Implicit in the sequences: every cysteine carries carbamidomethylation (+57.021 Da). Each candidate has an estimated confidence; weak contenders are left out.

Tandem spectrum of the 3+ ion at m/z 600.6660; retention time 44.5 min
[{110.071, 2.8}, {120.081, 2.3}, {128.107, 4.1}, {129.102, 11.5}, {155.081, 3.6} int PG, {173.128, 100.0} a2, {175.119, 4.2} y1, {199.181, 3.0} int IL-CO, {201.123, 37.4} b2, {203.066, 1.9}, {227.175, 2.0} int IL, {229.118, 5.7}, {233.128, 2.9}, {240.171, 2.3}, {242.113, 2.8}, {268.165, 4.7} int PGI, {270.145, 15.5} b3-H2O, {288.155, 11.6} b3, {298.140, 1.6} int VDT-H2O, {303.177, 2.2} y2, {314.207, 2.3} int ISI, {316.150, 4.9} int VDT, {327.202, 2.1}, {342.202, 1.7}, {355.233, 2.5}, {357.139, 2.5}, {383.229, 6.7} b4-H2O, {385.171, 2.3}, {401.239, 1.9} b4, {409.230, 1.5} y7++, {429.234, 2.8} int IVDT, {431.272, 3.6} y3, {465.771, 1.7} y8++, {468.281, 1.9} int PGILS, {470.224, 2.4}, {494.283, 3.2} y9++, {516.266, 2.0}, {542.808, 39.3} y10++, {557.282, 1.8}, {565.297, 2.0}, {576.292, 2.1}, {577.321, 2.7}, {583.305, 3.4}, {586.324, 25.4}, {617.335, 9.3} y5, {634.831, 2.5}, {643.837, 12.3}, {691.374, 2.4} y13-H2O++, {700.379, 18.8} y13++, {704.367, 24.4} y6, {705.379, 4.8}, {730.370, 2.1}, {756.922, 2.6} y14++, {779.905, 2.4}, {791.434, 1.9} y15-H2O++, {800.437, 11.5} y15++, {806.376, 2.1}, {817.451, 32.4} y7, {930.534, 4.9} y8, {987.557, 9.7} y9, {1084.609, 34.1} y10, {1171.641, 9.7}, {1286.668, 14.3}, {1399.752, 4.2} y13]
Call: SISIVDTPGILSGEKQR
Conf.: moderate, 75%
Competing matches: none

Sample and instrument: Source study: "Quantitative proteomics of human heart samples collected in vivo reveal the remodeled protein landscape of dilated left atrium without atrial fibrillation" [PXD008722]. Sampled organism(s): Homo sapiens. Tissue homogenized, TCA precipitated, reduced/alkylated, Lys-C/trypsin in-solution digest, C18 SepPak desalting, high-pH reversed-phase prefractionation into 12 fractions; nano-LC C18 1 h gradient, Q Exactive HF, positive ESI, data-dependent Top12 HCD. Sample details: material: right atrium biopsy; clinical group: mitral valve regurgitation; fraction: 1. The digest was prepared with trypsin. Fragmentation technique: HCD.